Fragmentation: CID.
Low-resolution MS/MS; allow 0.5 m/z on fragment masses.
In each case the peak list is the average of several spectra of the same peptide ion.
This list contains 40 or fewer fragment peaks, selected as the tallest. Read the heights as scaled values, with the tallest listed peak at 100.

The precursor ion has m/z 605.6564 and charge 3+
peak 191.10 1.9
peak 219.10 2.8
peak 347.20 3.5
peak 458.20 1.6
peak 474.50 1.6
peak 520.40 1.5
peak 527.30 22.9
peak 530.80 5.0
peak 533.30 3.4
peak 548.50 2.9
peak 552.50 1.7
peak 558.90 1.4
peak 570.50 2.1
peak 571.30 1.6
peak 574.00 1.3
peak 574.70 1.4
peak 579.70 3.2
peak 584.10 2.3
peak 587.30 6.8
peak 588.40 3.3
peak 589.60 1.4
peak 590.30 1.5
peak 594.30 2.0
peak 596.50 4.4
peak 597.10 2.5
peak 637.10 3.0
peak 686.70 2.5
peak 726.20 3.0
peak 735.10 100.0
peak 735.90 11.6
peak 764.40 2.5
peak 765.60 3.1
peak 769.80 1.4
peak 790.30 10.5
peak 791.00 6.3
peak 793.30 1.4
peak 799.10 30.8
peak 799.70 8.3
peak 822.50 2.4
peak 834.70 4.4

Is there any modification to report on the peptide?
Nope.

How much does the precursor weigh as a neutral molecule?
1813.947 Da, from (m/z − 1.00728) × 3.

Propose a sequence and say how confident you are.
FAQPVVIITSGFADGHR (0.99)

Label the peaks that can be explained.
y(10)++ at 530.80 | y(11)++ at 587.30 | y(12)++ at 637.10 | y(13)++ at 686.70 | y(14)++ at 735.10 | y(15)++ at 799.10 | y(16)++ at 834.70 | b(2)+ at 219.10 | b(3)+ at 347.20 | b(11)-H2O++ at 548.50 | y(15)-H2O+++ or y(15)-NH3+++ at 527.30 | y(15)-H2O++ or y(15)-NH3++ at 790.30